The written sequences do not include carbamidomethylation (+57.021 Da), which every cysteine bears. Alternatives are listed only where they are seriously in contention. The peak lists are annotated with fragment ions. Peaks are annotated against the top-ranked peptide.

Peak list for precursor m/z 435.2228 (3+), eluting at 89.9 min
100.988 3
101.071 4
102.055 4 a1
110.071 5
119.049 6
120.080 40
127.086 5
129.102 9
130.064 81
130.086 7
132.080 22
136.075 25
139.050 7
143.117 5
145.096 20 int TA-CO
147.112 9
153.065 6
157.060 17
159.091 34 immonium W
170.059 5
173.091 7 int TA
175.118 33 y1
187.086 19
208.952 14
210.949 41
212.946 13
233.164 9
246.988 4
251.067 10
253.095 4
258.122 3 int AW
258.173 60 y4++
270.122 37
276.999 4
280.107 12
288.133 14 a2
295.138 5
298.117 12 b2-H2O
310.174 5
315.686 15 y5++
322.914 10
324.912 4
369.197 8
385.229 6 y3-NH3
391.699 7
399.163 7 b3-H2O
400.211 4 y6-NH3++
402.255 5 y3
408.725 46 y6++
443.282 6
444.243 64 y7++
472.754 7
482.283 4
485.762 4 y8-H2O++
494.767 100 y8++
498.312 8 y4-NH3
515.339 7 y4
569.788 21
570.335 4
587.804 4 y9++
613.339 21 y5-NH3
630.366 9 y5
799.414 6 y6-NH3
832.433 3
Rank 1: EWTAWDIARR (99%)
Elemental formula: C59H86N18O16
Calculated mass: 1302.6469 Da
Explained intensity: 49%
Bonds covered: 8 of 9
Precursor neutral mass: 1302.647 Da
Residues whose order the peaks leave open: A8-R9

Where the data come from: The study asks how loss of mitochondrial tRNA and ribosomal protein genes has reshaped the mitochondrial translation machinery, by comparing proteomes of purified mitochondria, purified chloroplasts and total leaf tissue across flowering plants with different mitochondrial gene content. Two biological replicates were taken per species and sample type. This subset holds the Arabidopsis thaliana purified chloroplast replicates. Conditions of this sample: organism: Arabidopsis thaliana; strain: Col-0; material: purified chloroplasts from rosette leaves; time: about 9 weeks after sowing; medium: potting mix, short day (10 h light); extract: PreOmics iST lysis, S-trap tryptic digest. The proteins had been digested by trypsin. The instrument was Q Exactive HF, and the fragmentation method was HCD.